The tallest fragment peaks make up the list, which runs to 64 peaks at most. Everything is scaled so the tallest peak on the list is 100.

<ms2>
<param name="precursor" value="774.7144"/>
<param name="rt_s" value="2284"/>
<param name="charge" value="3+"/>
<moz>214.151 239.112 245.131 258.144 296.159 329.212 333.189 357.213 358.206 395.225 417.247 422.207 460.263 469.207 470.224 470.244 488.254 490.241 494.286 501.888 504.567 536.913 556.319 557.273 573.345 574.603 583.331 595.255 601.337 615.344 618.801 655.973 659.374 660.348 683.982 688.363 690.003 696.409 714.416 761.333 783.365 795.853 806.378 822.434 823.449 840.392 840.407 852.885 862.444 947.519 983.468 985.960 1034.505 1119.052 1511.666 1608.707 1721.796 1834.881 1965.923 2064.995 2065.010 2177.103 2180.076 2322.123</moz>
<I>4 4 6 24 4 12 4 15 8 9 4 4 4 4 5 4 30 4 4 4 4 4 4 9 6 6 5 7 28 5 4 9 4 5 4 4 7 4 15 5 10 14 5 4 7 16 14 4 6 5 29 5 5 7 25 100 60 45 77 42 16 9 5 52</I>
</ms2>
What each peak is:
245.131  internal-ML
258.144  b3
333.189  y3
357.213  b4
470.244  b5-H2O
488.254  b5
557.273  y5
573.345  a6
583.331  b6-H2O
601.337  b6
696.409  b7-H2O
714.416  b7
783.365  y7
795.853  y15-H2O++
840.392  y8
852.885  y16-NH3++
983.468  y18++
1511.666  y14
1608.707  y15
1721.796  y16
1834.881  y17
1965.923  y18
2064.995  y19
2322.123  parent
Candidates: {"SGLVMLLPHGYEGQGPEHSSAR": 0.90}
Chemical formula: C100H156N30O32S
Mass error: -0.4 ppm
Explained intensity: 73%
Bonds covered: 10 of 21
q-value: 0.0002
Source protein: 2-oxoglutarate dehydrogenase E1 component (sucA, A0A0H3C4B5)
Species: Caulobacter vibrioides
Residues the ladder does not order: S1-L3, H9-Q14, P16-E17, H18-S19, S20-R22

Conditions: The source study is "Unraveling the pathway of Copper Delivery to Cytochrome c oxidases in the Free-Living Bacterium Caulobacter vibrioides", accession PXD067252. Origin (species): Caulobacter vibrioides NA1000. Sample details: strain: NA1000; material: whole cells. The sample was digested using trypsin. The instrument was timsTOF Pro.